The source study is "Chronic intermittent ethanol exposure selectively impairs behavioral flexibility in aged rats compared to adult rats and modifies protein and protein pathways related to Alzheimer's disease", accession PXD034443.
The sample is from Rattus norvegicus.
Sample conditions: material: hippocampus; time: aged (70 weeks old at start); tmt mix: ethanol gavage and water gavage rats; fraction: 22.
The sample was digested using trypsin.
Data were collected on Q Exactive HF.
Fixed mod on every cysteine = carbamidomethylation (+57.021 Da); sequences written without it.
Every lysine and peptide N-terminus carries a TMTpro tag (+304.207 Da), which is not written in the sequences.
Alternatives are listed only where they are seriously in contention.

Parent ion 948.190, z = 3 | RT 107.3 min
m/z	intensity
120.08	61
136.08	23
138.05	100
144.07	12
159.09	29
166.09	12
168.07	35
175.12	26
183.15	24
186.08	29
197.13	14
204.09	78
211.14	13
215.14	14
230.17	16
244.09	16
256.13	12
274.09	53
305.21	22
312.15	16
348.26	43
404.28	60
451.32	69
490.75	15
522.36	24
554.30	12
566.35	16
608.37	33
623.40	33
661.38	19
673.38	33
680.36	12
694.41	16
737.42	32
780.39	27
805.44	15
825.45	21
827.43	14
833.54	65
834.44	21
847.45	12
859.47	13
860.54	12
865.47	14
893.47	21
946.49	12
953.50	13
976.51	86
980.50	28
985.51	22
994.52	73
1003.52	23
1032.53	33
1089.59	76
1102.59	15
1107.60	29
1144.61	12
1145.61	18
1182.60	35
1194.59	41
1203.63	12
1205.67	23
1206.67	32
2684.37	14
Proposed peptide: TMQDITLVVETLLQQMQDK [98%]
Modified residues: only the fixed ones; Elemental formula: C111[13C]14H214N26[15N]4O39S2; Explained intensity: 24%; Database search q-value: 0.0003; Source protein: Heat shock factor-binding protein 1 (Hsbp1, Q8K3X8); Protein positions: 8-26; Protein's organism: Rattus norvegicus; Measured neutral mass: 2841.548 Da
Peak labels: 976.51 = b6-H2O, 994.52 = b6, 451.32 = y1, 1206.67 = b8, 1107.60 = b7, 780.39 = b4, 305.21 = whole tag, 893.47 = b5, 825.45 = y4, 694.41 = y3, 566.35 = y2, 865.47 = a5, 953.50 = y5